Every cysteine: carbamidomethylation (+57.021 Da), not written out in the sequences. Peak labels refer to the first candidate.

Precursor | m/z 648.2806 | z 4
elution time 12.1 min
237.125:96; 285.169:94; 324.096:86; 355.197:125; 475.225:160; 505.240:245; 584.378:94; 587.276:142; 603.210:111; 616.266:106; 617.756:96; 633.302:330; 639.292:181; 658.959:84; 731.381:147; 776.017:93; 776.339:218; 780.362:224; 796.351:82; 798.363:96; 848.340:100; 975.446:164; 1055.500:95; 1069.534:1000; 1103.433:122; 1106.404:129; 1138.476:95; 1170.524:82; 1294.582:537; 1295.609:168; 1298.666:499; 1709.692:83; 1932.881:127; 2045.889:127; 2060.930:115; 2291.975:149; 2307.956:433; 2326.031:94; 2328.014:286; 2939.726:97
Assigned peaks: 2307.956 is y19-H2O, 633.302 is y5, 505.240 is y4, 780.362 is y6, 975.446 is y16++, 1932.881 is y16-NH3, 355.197 is PEK internal, 2060.930 is y17-H2O, 616.266 is y5-NH3, 798.363 is y13++, 237.125 is a2, 1138.476 is y9, 2326.031 is y19, 776.017 is y19+++
Suggested sequence: TYCSEPEKVDKDNEDFQESNR, probability 90%
PTMs: only the fixed ones; Molecular formula: C106H160N30O44S; Monoisotopic mass: 2589.0925 Da; Mass error: +0.3 ppm; Explained intensity: 32%; Backbone bonds with an ion: 7 of 20; Source protein: Ceruloplasmin (CP, P00450); Taxon: Homo sapiens; Measured neutral mass: 2589.093 Da

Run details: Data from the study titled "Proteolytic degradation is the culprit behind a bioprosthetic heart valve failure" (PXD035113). The sample derives from Homo sapiens. Leaflet tissue homogenised in T-PER with protease inhibitors, acetone precipitation, urea, DTT/iodoacetamide, trypsin digestion, C18 ZipTip desalting; nanoUHPLC C18 (Bruker Fifteen column), timsTOF Pro DDA-PASEF, positive mode. The proteins had been digested by trypsin.